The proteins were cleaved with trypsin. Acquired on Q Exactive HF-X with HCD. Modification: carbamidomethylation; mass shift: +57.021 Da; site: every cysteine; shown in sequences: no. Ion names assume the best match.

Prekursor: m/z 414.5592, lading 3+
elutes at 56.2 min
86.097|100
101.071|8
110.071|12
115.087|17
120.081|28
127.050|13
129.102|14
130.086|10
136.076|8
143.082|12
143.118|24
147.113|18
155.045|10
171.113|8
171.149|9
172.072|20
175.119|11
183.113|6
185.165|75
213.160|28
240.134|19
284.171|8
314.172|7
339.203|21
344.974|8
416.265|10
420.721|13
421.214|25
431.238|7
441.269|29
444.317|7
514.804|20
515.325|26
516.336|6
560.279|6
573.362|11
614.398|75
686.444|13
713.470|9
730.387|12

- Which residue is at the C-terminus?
  Lysine (K).

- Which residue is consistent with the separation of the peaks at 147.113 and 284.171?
  Measured gap 137.058 versus residue mass 137.059: a match to histidine (H).

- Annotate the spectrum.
  147.113 → y1 +K
284.171 → y2 +H
431.238 → y3 +F
560.279 → y4 +E
730.387 → y6 +GL
172.072 → b2 +GN
129.102 → y1-H2O
130.086 → y1-NH3
420.721 → y7-H2O++
421.214 → y7-NH3++
155.045 → b2-NH3
86.097 → imm L/I
101.071 → imm Q
110.071 → imm H
120.081 → imm F

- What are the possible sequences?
  GNLVQGLEFHK 99%

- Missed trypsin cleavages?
  Missed sites: 0.